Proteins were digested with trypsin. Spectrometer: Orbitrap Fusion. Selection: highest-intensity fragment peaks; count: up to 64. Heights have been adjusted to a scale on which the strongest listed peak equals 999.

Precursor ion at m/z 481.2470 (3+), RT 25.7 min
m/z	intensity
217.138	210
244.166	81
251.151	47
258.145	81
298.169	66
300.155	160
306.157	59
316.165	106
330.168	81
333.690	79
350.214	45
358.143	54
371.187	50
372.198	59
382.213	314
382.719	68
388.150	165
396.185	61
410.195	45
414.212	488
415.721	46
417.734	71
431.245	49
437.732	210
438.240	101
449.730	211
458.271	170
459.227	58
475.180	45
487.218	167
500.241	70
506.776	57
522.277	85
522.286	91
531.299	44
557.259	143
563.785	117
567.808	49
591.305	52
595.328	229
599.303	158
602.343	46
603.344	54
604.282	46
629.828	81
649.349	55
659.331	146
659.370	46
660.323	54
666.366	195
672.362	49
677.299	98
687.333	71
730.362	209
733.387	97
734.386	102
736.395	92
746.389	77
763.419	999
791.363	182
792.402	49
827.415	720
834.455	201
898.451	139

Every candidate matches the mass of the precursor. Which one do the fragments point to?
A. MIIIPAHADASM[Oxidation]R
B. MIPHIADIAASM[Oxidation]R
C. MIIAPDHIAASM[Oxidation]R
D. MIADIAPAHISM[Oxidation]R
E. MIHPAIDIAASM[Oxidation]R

The answer is D. Matching b and y ions: 1 for A, 1 for B, 1 for C, 10 for D and 1 for E.

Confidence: confident
Peak assignments: 659.33: y5 | 330.17: y5^2 | 730.36: y6 | 827.42: y7 | 414.21: y7^2 | 898.45: y8 | 449.73: y8^2 | 563.79: y10^2 | 599.30: y11^2 | 316.17: b3 | 458.27: y4-64 | 595.33: y5-64 | 298.17: y5-64^2 | 666.37: y6-64 | 763.42: y7-64 | 382.21: y7-64^2 | 834.46: y8-64 | 417.73: y8-64^2 | 217.14: a2 | 300.16: int. IAD | 306.16: int. PAH